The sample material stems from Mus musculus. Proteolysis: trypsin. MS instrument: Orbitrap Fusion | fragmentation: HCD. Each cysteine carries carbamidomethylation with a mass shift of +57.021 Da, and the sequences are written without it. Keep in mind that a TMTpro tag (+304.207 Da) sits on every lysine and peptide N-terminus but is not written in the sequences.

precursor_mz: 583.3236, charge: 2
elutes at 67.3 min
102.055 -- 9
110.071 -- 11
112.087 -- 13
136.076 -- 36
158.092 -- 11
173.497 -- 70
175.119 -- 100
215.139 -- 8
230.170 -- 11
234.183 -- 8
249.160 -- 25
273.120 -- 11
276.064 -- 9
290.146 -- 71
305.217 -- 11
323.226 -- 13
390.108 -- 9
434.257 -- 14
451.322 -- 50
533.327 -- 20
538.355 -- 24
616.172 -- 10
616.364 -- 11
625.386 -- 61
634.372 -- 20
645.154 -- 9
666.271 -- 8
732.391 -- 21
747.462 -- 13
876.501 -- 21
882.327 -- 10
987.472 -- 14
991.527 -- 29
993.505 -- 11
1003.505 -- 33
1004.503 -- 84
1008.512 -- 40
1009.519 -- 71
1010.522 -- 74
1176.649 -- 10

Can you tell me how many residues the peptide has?
Residue count: 7.

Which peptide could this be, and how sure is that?
EVTLEDR
Conf.: firm, 99%

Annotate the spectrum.
m/z 102.06: imm(E)
m/z 112.09: imm(R-NH3)
m/z 158.09: y1-NH3
m/z 175.12: y1
m/z 273.12: y2-NH3
m/z 290.15: y2
m/z 305.22: cleaved tag
m/z 434.26: b1
m/z 533.33: b2
m/z 616.36: b3-H2O
m/z 634.37: b3
m/z 732.39: y6
m/z 747.46: b4
m/z 876.50: b5
m/z 991.53: b6

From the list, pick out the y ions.
y1, y2 and y6.

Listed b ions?
b1, b2, b3, b4, b5 and b6.

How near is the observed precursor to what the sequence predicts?
Since the calculated m/z is 583.3228, the error works out to +1.3 ppm.